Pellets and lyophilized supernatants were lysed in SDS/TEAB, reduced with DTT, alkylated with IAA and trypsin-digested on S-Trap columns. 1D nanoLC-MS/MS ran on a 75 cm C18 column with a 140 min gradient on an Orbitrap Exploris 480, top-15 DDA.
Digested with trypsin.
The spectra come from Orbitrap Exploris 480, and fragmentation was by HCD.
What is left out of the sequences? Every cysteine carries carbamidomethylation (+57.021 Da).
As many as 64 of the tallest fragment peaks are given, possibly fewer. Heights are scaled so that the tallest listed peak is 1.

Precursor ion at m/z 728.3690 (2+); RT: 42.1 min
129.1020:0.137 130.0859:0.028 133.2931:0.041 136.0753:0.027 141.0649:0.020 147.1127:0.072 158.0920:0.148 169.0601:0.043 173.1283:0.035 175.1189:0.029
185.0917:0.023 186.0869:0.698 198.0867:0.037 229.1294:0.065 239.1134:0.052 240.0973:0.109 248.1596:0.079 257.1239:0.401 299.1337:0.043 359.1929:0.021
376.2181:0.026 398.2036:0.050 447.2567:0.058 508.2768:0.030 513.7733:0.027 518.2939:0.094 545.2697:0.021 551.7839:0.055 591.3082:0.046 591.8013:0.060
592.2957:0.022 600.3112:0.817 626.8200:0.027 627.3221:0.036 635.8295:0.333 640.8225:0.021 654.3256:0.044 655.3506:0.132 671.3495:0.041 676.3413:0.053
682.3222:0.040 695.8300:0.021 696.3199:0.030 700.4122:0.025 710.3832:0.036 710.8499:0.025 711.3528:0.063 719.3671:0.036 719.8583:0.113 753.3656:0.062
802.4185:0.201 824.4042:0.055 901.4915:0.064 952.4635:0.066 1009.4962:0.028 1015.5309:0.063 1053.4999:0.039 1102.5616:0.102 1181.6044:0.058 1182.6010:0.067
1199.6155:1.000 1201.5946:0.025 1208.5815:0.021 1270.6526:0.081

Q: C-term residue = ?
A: The residue is lysine (K).

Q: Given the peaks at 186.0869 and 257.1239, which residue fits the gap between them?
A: Peak-to-peak difference 71.0370; matches alanine (A), residue mass 71.0371.

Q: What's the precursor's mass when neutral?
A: 1454.723 Da, i.e. (m/z − 1.00728) × 2.

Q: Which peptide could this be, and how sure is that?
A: NAAPSNVFHAAQTK
Certainty: near certain, 99%

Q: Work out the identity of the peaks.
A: y1 at 147.11, y2 at 248.16, y3 at 376.22, y4 at 447.26, y5 at 518.29, y6 at 655.35, y7 at 802.42, y8 at 901.49, y9 at 1015.53, y10 at 1102.56, y10^2 at 551.78, y11 at 1199.62, y11^2 at 600.31, y12 at 1270.65, y12^2 at 635.83, y13^2 at 671.35, b2 at 186.09, b3 at 257.12, b7 at 654.33, b12 at 1208.58, y1-18 at 129.10, y1-17 at 130.09, y3-17 at 359.19, y11-18 at 1181.60, y11-17 at 1182.60, y11-18^2 at 591.31, y11-17^2 at 591.80, y12-18^2 at 626.82, y12-17^2 at 627.32, b2-17 at 169.06, b3-18 at 239.11, b3-17 at 240.10, a2 at 158.09, a3 at 229.13, p-18^2 at 719.37, p-17^2 at 719.86, int(PS) at 185.09, int(PSN) at 299.13, int(PSNV) at 398.20, int(PSNVF) at 545.27

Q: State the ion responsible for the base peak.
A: m/z 1199.6155, ion y11, the last 11 residues (PSNVFHAAQTK), charge 1+.

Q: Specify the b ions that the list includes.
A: b2, b3, b7 and b12.